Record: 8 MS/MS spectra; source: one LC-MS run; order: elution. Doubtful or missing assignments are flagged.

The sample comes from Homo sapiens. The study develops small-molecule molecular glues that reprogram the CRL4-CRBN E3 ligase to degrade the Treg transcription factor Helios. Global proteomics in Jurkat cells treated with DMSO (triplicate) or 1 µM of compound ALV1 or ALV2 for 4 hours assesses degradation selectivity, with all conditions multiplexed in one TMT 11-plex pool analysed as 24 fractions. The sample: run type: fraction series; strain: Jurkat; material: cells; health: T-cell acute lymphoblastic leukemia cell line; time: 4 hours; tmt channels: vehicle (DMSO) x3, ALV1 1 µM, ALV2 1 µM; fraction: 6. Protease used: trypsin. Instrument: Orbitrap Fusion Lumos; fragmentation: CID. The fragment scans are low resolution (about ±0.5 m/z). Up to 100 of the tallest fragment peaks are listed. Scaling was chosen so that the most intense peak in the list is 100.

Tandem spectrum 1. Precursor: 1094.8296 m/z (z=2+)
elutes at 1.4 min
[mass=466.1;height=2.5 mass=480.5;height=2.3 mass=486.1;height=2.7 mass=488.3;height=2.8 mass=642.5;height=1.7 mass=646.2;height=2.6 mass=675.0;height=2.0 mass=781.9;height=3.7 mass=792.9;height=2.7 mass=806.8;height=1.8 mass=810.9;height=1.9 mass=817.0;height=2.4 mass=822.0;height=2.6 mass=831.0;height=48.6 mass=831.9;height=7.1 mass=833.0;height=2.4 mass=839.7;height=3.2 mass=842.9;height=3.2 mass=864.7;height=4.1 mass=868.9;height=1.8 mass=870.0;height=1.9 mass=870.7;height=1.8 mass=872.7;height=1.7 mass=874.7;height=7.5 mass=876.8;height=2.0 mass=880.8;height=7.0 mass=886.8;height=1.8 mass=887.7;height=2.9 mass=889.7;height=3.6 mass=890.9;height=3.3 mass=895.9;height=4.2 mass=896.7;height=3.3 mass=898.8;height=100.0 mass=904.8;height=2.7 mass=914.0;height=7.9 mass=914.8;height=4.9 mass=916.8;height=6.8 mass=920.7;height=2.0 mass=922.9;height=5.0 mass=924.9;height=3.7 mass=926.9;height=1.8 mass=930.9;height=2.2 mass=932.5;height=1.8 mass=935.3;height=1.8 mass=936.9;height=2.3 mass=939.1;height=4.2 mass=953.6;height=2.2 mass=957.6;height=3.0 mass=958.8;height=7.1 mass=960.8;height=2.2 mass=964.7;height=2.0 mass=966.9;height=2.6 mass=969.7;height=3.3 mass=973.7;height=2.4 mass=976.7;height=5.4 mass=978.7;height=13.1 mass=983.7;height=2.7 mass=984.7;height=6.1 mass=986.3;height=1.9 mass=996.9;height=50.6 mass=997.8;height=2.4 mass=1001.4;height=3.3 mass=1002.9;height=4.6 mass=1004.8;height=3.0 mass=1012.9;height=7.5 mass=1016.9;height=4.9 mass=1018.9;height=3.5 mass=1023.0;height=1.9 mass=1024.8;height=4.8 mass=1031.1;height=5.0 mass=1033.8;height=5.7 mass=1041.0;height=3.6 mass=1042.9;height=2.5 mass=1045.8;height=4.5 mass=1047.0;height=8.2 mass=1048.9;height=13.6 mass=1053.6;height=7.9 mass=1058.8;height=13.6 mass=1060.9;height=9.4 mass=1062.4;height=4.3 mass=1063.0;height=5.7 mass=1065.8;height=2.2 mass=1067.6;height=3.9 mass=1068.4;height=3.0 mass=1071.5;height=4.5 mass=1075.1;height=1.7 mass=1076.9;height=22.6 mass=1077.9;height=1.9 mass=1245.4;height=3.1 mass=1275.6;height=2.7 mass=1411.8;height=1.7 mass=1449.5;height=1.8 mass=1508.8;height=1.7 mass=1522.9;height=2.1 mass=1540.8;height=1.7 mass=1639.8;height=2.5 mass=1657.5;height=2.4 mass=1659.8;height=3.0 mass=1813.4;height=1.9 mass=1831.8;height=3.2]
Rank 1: none found

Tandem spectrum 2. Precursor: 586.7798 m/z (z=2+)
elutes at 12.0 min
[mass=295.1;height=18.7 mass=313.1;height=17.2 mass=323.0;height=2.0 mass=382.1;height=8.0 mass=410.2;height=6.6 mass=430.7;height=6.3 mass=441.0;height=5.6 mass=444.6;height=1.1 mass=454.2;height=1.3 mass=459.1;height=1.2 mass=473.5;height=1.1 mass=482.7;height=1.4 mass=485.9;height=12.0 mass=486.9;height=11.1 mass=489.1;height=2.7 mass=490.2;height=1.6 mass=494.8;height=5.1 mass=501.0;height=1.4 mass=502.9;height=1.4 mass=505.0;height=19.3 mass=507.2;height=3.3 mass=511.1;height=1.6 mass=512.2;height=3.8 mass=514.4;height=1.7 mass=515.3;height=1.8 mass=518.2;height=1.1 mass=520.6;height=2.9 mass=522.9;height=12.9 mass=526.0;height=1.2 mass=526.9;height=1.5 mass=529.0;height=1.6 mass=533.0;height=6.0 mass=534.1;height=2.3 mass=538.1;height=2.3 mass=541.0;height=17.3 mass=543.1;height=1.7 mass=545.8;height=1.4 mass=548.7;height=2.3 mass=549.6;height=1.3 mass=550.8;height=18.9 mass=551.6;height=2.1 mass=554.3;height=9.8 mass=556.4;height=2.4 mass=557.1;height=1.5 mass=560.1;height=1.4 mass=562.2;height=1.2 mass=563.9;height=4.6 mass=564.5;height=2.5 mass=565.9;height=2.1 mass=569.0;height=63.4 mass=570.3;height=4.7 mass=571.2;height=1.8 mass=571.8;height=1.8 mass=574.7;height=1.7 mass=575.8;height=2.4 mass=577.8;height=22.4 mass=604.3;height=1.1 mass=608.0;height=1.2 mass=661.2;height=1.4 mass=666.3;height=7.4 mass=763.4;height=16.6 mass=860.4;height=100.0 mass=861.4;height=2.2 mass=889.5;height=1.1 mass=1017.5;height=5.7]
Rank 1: none found

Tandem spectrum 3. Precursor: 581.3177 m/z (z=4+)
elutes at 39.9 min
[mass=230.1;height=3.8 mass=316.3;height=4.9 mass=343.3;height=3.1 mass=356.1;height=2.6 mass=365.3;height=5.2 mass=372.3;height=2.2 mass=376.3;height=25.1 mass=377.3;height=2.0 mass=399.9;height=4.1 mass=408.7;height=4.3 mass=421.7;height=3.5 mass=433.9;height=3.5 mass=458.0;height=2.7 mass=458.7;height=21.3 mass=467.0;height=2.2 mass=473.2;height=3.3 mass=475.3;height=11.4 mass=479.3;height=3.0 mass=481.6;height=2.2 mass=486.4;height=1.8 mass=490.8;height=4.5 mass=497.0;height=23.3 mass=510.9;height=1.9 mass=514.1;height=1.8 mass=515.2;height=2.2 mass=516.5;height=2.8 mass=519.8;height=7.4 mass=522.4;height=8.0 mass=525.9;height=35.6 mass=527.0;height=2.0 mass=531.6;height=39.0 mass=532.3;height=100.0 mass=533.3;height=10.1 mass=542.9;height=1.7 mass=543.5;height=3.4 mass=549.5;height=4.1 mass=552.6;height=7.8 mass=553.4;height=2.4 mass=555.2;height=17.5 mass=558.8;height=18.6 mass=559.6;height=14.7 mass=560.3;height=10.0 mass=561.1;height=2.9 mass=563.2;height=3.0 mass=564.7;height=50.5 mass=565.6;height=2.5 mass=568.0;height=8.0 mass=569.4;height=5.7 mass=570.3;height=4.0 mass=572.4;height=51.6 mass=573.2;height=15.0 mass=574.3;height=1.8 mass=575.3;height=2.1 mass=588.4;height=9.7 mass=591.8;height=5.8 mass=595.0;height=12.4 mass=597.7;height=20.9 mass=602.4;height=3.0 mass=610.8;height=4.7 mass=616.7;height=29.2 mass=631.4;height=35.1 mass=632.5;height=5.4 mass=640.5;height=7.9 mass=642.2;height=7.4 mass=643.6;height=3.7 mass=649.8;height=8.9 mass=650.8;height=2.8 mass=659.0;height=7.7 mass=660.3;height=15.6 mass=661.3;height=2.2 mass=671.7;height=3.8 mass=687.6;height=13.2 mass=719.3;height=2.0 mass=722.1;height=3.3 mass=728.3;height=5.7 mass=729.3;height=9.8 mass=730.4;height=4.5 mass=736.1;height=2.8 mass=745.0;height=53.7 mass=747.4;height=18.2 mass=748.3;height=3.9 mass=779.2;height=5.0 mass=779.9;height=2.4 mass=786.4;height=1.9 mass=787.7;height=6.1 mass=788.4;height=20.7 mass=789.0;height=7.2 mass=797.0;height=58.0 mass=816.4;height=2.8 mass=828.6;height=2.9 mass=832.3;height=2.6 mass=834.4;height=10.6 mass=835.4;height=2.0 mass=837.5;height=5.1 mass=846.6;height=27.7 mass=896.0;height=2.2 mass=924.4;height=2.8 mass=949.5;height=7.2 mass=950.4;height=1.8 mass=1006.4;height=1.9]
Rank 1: not identified

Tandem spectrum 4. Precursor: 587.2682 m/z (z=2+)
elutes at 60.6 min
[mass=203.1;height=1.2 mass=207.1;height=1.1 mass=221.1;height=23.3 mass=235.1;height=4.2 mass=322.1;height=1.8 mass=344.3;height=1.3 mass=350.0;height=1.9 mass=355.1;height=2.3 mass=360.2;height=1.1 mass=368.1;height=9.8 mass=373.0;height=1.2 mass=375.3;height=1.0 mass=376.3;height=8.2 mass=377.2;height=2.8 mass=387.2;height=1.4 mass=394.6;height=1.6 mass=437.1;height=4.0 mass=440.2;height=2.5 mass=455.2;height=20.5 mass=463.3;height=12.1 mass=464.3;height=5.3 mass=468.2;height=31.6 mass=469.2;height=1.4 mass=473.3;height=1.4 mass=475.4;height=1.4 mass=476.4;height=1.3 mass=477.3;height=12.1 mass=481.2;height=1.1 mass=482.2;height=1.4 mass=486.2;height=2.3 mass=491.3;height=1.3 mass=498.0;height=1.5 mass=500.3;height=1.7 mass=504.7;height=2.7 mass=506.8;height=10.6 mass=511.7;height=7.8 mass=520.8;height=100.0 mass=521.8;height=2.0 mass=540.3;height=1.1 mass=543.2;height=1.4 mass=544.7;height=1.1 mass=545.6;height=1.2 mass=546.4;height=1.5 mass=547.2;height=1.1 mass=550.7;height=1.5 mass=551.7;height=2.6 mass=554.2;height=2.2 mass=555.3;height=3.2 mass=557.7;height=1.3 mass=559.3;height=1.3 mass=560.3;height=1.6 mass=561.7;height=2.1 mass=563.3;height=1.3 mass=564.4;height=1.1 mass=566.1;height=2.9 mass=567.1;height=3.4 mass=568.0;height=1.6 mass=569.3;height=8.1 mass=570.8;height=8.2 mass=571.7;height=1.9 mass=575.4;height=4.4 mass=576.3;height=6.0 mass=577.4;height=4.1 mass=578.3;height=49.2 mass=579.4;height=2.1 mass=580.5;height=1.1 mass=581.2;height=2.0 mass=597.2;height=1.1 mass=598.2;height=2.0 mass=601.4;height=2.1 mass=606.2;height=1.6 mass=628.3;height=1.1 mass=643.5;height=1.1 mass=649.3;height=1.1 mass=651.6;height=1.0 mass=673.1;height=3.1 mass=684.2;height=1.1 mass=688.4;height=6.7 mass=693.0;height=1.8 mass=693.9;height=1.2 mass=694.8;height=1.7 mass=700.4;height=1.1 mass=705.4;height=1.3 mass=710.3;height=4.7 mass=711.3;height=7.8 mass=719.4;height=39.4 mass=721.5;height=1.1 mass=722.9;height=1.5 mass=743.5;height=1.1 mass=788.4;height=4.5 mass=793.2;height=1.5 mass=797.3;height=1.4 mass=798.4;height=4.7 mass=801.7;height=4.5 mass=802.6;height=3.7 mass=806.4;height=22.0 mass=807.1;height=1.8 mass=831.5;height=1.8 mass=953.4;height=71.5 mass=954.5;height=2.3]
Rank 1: unassigned

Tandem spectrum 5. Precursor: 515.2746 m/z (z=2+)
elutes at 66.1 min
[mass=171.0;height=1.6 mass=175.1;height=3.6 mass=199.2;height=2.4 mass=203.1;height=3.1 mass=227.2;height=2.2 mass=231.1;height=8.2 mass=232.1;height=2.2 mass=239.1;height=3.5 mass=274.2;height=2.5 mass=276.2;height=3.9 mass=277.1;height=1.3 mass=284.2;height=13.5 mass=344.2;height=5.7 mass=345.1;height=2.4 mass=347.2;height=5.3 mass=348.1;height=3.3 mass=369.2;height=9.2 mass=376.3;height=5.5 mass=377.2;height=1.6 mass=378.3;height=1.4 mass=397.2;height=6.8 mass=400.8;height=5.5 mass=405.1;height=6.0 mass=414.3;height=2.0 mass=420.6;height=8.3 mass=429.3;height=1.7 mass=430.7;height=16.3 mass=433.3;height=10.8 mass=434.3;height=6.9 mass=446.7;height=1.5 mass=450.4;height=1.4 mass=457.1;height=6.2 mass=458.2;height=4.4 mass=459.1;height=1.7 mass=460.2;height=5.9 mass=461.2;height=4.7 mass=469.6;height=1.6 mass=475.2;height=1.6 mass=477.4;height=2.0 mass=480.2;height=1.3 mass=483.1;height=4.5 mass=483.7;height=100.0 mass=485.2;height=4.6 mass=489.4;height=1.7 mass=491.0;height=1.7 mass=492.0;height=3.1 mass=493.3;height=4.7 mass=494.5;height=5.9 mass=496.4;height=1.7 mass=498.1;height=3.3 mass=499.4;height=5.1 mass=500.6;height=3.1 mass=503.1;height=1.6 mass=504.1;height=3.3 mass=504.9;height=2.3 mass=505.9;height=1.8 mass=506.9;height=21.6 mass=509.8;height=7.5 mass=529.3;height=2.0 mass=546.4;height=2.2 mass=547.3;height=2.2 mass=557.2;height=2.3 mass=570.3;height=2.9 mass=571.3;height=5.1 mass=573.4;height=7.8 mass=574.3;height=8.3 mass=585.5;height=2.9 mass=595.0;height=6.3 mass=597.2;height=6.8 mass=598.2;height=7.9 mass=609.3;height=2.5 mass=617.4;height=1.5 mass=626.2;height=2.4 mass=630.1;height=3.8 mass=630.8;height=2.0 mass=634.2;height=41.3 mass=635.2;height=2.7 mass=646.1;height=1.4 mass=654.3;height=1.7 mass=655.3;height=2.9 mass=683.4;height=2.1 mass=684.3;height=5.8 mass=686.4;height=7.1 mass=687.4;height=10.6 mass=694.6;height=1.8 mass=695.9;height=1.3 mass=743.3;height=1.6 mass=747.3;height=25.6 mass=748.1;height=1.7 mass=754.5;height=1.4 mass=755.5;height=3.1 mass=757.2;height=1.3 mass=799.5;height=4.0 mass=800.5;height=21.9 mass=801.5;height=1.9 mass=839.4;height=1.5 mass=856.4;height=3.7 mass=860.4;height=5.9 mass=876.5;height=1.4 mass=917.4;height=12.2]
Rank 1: (+42.01)-MGLLSDPVR
Assignment confidence: low, 50%
Other possibilities: none found
What each peak is: 175.1: y(1), 203.1: a(2), 231.1: b(2), 274.2: y(2), 344.2: b(3), 457.1: b(4), 573.4: y(5), 686.4: y(6), 799.5: y(7), 856.4: y(8)

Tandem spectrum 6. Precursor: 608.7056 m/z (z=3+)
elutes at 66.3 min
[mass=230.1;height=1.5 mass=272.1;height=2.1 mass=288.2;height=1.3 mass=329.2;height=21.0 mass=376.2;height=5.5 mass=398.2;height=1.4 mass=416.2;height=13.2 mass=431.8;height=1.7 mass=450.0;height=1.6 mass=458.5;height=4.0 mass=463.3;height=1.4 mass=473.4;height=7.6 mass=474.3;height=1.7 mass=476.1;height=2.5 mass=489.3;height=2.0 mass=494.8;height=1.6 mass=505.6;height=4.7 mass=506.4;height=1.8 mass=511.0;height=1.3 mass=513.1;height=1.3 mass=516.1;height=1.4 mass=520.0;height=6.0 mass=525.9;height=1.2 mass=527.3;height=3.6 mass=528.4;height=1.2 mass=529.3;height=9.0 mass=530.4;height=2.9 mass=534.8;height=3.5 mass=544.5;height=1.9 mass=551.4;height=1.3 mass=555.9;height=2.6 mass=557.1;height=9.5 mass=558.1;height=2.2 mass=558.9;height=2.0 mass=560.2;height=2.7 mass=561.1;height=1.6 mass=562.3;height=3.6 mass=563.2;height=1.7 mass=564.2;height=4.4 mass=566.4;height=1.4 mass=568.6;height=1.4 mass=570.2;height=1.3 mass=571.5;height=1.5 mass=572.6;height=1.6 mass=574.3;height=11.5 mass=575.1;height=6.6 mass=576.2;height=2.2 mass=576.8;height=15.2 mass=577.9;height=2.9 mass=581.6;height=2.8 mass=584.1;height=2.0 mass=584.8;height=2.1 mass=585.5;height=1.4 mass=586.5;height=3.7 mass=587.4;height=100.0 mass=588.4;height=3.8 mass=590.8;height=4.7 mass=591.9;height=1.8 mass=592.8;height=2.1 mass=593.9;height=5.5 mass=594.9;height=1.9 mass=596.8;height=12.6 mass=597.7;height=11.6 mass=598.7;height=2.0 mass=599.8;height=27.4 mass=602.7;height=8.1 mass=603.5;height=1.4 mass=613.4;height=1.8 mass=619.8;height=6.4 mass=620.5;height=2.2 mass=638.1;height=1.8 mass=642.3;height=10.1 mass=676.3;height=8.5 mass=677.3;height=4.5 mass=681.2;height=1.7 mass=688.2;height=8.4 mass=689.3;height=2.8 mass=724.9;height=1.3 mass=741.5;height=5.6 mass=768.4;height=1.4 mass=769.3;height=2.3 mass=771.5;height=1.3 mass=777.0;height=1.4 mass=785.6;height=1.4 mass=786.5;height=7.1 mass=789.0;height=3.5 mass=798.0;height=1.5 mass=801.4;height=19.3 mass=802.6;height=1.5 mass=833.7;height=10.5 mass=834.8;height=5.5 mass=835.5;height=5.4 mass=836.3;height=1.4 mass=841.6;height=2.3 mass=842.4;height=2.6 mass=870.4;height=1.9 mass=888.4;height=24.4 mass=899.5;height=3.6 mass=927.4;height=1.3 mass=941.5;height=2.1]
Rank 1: no confident match

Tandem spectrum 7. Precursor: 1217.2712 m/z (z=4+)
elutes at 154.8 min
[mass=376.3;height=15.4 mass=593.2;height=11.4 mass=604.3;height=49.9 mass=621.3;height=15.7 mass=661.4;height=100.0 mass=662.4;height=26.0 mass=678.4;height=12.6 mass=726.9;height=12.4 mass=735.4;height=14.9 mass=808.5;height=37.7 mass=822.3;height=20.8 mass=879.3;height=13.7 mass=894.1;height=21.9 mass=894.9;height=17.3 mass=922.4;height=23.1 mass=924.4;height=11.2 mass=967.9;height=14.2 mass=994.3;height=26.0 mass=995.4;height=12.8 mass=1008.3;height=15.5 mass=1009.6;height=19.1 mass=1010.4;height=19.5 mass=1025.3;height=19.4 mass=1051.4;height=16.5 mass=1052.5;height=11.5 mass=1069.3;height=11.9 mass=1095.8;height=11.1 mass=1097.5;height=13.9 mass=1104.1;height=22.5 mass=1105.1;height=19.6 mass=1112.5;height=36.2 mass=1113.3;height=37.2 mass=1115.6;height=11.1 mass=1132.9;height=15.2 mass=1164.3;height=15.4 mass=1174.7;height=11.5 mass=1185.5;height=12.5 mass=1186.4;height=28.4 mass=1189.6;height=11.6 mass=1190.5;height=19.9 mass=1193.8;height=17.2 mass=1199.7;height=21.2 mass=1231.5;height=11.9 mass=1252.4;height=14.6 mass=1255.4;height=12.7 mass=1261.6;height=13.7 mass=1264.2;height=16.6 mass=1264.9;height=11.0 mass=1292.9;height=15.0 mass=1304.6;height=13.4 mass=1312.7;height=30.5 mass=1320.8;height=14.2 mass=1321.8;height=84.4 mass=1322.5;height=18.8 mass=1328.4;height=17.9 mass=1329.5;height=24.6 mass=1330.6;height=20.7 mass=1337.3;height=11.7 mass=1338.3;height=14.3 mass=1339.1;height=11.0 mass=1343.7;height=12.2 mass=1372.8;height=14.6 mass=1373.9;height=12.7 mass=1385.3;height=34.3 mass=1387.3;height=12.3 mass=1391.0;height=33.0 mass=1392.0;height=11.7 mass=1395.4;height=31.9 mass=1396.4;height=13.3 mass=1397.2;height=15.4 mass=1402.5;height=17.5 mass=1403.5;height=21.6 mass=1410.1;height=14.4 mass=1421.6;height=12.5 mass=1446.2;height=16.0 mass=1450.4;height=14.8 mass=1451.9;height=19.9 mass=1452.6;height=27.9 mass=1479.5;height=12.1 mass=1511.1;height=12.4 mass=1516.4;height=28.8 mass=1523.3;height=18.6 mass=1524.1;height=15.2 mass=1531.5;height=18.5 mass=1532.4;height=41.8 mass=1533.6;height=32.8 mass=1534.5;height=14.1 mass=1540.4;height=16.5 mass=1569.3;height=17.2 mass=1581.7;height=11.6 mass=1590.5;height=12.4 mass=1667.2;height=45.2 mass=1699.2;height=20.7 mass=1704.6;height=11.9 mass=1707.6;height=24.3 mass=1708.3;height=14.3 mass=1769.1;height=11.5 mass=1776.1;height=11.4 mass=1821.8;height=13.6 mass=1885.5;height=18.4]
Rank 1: none found

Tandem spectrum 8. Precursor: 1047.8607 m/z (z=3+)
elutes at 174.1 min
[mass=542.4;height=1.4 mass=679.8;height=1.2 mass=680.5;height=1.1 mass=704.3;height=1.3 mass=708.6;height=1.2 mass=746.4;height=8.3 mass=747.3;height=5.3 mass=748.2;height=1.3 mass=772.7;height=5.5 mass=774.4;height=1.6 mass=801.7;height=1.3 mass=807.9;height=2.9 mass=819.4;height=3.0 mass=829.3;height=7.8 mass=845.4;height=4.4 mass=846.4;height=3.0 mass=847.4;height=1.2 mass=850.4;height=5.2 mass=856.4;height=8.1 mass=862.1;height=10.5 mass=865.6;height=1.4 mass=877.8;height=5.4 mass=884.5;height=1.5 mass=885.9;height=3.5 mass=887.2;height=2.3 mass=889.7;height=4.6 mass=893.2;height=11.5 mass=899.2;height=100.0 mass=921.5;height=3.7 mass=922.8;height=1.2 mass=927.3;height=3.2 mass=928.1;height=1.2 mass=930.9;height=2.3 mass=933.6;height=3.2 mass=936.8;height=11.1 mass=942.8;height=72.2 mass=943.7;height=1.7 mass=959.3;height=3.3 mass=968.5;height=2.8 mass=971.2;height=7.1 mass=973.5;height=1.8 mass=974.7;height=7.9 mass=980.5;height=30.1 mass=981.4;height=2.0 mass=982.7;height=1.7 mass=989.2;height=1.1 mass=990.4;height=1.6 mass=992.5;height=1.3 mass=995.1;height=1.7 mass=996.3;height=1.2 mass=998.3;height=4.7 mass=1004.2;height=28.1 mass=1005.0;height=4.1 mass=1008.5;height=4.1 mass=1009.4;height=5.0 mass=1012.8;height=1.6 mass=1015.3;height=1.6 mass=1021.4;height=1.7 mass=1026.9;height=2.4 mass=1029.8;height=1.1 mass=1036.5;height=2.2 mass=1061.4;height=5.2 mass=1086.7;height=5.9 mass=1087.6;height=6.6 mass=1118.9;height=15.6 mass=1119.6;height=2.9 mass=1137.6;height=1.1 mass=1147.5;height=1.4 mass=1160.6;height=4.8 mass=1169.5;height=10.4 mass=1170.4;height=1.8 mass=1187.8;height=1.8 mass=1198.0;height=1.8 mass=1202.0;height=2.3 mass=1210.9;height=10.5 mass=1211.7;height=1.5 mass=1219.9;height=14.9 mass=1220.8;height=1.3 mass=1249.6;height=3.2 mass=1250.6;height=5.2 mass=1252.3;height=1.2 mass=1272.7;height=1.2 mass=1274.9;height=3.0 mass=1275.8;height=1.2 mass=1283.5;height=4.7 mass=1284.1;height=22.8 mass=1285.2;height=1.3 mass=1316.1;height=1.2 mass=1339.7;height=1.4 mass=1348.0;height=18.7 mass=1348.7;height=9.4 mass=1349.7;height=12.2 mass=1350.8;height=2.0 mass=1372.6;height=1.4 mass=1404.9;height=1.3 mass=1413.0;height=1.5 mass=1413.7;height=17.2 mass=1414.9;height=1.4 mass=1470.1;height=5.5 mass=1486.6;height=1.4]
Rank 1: not identified